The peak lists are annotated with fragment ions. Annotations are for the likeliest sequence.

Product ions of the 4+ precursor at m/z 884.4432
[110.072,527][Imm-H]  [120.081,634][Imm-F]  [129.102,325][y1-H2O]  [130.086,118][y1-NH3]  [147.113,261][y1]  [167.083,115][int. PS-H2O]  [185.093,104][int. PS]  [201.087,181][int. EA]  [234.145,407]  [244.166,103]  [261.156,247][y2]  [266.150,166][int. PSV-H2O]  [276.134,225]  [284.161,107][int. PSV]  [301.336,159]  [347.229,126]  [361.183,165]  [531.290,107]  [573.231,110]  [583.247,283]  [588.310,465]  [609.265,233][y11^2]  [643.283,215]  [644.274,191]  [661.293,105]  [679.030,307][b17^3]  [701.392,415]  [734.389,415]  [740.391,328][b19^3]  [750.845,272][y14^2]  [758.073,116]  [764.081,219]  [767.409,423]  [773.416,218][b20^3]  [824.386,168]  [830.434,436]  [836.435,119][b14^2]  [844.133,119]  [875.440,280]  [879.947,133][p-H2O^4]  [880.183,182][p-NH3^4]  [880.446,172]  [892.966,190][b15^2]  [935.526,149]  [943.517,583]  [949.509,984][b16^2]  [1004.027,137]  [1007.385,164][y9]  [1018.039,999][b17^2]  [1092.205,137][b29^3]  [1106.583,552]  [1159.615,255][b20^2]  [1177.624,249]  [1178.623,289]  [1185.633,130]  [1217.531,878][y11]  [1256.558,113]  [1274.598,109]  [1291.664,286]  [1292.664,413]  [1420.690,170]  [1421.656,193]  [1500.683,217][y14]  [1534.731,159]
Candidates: {"LEAERFENLREIGNLLHPSVPISNDEDADNK": 0.90}
Mods: none; Calculated monoisotopic mass: 3533.7387 Da; Matched intensity: 48%; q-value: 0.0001; Organism: Mus musculus; Measured neutral mass: 3533.744 Da

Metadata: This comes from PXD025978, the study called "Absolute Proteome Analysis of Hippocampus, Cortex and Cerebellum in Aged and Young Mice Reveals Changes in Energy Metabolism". Sample: Mus musculus. Sample conditions: strain: C57BL/10J; extract: SDS lysate, MED FASP LysC and trypsin digest. Digestion enzyme: trypsin. The instrument was Q Exactive HF, and the fragmentation method was HCD.